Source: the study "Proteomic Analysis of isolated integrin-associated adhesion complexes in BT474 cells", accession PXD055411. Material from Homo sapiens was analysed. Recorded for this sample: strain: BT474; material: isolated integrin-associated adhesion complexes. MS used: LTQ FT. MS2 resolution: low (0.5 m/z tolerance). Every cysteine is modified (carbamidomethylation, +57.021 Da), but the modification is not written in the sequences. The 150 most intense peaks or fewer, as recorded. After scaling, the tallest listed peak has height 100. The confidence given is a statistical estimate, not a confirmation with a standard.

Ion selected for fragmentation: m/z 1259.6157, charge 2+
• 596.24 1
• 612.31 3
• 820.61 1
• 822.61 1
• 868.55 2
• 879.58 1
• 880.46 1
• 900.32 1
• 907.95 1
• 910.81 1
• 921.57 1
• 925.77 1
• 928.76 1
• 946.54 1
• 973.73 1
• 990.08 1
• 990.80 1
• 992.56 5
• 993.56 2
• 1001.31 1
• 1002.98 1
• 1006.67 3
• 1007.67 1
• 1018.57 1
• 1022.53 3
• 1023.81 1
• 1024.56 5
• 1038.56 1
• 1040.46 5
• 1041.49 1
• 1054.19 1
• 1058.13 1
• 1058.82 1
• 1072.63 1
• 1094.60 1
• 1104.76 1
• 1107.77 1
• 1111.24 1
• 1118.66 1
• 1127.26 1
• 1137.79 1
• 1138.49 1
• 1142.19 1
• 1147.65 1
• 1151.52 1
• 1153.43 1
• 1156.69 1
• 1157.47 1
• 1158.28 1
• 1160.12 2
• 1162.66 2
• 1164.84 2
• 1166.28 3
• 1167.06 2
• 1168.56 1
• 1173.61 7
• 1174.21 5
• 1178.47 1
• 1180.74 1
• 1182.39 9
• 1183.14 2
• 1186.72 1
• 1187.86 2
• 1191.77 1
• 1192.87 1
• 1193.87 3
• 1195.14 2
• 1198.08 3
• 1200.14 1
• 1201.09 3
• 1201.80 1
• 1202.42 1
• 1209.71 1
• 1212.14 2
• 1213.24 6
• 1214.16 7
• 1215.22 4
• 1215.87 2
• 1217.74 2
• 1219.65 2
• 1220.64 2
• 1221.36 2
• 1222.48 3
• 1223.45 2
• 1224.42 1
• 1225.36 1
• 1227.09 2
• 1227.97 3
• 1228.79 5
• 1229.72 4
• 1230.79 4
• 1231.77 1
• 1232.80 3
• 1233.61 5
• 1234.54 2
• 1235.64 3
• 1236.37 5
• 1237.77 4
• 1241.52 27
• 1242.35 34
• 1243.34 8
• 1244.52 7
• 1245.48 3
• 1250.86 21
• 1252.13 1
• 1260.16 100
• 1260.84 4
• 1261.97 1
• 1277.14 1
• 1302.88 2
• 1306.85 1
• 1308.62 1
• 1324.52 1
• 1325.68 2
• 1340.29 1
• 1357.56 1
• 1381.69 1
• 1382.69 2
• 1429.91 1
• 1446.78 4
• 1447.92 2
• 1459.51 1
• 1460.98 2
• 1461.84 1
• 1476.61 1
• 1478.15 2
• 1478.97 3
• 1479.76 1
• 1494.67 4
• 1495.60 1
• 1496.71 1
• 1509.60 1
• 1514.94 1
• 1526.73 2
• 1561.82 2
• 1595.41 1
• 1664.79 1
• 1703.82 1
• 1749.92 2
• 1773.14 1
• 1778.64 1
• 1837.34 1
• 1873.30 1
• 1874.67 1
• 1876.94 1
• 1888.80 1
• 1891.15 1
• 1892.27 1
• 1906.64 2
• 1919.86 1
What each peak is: none made
Best candidate: unassigned
Neutral mass: 2517.217 Da